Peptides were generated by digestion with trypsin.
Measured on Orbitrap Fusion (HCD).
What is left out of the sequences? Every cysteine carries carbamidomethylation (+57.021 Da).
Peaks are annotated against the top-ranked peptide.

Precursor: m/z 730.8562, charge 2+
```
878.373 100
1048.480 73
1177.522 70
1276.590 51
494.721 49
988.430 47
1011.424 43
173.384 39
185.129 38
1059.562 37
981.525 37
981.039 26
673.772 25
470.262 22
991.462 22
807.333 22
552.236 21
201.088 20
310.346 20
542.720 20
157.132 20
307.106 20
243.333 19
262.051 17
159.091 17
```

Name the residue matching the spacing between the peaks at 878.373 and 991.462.
Observed difference: 113.089. Matching residue: leucine or isoleucine (L/I). Residue mass: 113.084.

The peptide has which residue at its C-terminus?
The residue is aspartate (D).

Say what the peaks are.
807.333,y6
878.373,y7
991.462,y8
1048.480,y9
1177.522,y10
1276.590,y11
185.129,b2
470.262,b5
157.132,a2

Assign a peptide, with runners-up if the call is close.
AIVEGIAQEMERD, probability 0.99

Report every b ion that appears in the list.
b2 and b5.

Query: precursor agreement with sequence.
Since the calculated m/z is 730.8561, the error works out to +0.1 ppm.

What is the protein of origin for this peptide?
Acetoin:2,6-dichlorophenolindophenol oxidoreductase subunit beta (acoB, A0A0D8FYN8), residues 21 to 33.

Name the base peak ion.
Assignment for m/z 878.373: y7, i.e. the last 7 residues (AQEMERD), charge 1+.